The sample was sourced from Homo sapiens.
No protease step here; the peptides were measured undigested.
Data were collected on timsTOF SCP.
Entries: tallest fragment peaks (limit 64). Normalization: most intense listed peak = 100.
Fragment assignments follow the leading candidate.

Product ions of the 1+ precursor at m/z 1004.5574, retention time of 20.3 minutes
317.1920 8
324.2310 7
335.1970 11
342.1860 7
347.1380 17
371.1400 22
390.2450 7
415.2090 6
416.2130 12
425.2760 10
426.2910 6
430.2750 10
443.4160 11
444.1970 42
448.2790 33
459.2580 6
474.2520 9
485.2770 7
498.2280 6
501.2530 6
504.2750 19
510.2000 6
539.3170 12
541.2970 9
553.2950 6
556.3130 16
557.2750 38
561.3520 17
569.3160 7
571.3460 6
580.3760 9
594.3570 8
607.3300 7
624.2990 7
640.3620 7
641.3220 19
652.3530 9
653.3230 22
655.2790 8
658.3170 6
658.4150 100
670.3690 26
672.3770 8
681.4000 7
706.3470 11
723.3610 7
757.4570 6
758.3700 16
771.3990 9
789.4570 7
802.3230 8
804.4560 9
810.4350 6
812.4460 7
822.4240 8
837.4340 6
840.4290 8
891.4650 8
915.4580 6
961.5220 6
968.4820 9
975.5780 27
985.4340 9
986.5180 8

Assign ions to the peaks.
335.1970,y3 +TSK
448.2790,y4 +I
561.3520,y5 +I
658.4150,y6 +P
789.4570,y7 +M
347.1380,b3 +TNM
444.1970,b4 +P
557.2750,b5 +I
670.3690,b6 +I
771.3990,b7 +T
430.2750,y4-H2O
652.3530,b6-H2O
653.3230,b6-NH3
840.4290,b8-H2O
986.5180,prec-H2O
324.2310,int(PII)
342.1860,int(MPI)
425.2760,int(PIIT)

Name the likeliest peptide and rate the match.
TNMPIITSK, 0.99